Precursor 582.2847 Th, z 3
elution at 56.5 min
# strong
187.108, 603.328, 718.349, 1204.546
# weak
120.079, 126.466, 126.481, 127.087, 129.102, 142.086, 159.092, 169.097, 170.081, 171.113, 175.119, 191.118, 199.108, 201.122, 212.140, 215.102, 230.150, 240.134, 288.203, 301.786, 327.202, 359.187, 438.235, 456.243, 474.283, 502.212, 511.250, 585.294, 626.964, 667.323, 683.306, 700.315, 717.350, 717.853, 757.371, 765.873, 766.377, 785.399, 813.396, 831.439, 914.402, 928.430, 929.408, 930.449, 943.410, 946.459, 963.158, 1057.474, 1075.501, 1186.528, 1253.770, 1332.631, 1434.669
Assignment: DVPTKEEDLDEWIR
Probability correct: 0.99
Modified residues: none
Calculated monoisotopic mass: 1743.8315 Da
Intensity explained: 75%
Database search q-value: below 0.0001
Protein match: Malic enzyme (SMACR_00563, A0A8S9A138)
Taxon: Sordaria macrospora
Measured neutral mass: 1743.832 Da
Order not shown by the fragments: D1-V2
Peak annotations: 175.119 y1, 288.203 y2, 474.283 y3, 603.328 y4, 718.349 y5, 831.439 y6, 946.459 y7, 1075.501 y8, 1204.546 y9, 1332.631 y10, 717.350 y11++, 765.873 y12++, 215.102 b2, 914.402 b8, 1186.528 y9-H2O, 187.108 a2, 171.113 PT-CO internal, 199.108 PT internal, 212.140 TK-H2O internal, 230.150 TK internal, 327.202 PTK internal, 456.243 PTKE internal, 502.212 KEED internal, 700.315 PTKEED internal, 159.092 Imm-W

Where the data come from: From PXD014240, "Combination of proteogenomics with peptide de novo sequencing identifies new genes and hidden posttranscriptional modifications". Species of origin: Sordaria macrospora. Conditions of this sample: strain: R19027 (wild type); genotype: wild type; genome: PRJNA391581; material: mycelium; time: 7 days; medium: BMM liquid medium; method: trypsin digestion, pH 8. Cleaved with trypsin.